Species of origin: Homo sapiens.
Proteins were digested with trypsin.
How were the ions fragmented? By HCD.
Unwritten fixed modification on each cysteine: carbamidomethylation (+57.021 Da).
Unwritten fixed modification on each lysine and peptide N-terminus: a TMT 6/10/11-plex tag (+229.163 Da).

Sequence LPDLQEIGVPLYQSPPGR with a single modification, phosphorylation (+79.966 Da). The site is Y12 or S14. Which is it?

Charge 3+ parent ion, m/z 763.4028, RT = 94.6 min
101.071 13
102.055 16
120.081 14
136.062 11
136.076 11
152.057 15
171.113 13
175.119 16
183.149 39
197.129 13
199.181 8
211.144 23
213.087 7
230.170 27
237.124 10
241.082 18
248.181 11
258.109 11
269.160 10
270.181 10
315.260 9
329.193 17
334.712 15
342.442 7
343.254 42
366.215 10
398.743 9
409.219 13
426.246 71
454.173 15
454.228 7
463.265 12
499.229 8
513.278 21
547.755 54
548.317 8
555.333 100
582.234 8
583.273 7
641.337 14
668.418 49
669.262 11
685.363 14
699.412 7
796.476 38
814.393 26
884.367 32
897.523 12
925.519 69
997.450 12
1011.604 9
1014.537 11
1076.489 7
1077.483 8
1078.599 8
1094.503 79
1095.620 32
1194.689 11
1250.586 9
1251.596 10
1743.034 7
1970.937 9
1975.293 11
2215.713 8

What is seen for y_5+ at 513.278 and y_6+ at 641.337 fits Y12 and does not fit S14. The modification is on Y12: LPDLQEIGVPLY(+79.97)QSPPGR.

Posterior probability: 0.99
Assignments:
* 175.119 = y_1+
* 329.193 = y_3+
* 426.246 = y_4+
* 513.278 = y_5+
* 641.337 = y_6+
* 884.367 = y_7+
* 997.450 = y_8+
* 499.229 = y_8++
* 1094.503 = y_9+
* 547.755 = y_9++
* 1250.586 = y_11+
* 343.254 = b_1+
* 555.333 = b_3+
* 668.418 = b_4+
* 796.476 = b_5+
* 925.519 = b_6+
* 1095.620 = b_8+
* 1194.689 = b_9+
* 409.219 = y_4-NH3+
* 1076.489 = y_9-H2O+
* 1077.483 = y_9-NH3+
* 1078.599 = b_8-NH3+
* 315.260 = a_1+
* 897.523 = a_6+
* 171.113 = int(IG)
* 183.149 = int(PL-CO)
* 197.129 = int(VP)
* 211.144 = int(PL)
* 213.087 = int(PD)
* 258.109 = int(QE)
* 270.181 = int(IGV)
* 454.173 = int(PLY(+79.97))
* 454.228 = int(PDLQ)
* 582.234 = int(PLY(+79.97)Q)
* 583.273 = int(PDLQE)
* 669.262 = int(PLY(+79.97)QS)
* 101.071 = immonium Q
* 102.055 = immonium E
* 136.076 = immonium Y
* 230.170 = intact tag
* 1251.596 = y_11+ iso1